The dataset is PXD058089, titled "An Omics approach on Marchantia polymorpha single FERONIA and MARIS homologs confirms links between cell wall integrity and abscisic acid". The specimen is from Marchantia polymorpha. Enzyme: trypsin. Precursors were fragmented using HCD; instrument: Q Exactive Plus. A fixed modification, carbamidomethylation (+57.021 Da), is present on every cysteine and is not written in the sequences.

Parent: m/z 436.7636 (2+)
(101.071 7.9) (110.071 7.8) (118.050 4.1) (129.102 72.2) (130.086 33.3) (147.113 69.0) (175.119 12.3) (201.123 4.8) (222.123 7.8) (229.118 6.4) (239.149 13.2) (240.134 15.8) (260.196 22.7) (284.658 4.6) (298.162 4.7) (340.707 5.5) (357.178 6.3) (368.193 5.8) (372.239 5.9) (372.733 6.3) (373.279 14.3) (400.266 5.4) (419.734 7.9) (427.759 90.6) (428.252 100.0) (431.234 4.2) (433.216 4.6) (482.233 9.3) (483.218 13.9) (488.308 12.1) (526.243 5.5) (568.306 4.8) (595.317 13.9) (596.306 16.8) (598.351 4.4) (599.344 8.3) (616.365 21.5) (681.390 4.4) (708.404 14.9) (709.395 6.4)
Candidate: QKQDILK (prob. 99%)
Modified residues: none | Chemical formula: C38H69N11O12 | Theoretical neutral mass: 871.5127 Da | Error: -0.1 ppm | Bonds covered: 6 of 6 | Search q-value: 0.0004 | Protein match: CS domain-containing protein (AXG93_4697s1080, A0A176VQ92) | Protein positions: 325-331 | Precursor neutral mass: 871.513 Da
Ions assigned:
101.07,a1
129.10,y1-H2O
130.09,y1-NH3
147.11,y1
201.12,int. DI-CO
229.12,int. DI
239.15,b2-H2O
240.13,b2-NH3
260.20,y2
298.16,b5-H2O^2
357.18,int. QDI
368.19,b3-NH3
372.73,y6^2
373.28,y3
427.76,prec-H2O^2
428.25,prec-NH3^2
482.23,b4-H2O
483.22,b4-NH3
488.31,y4
595.32,b5-H2O
596.31,b5-NH3
598.35,y5-H2O
599.34,y5-NH3
616.37,y5
708.40,b6-H2O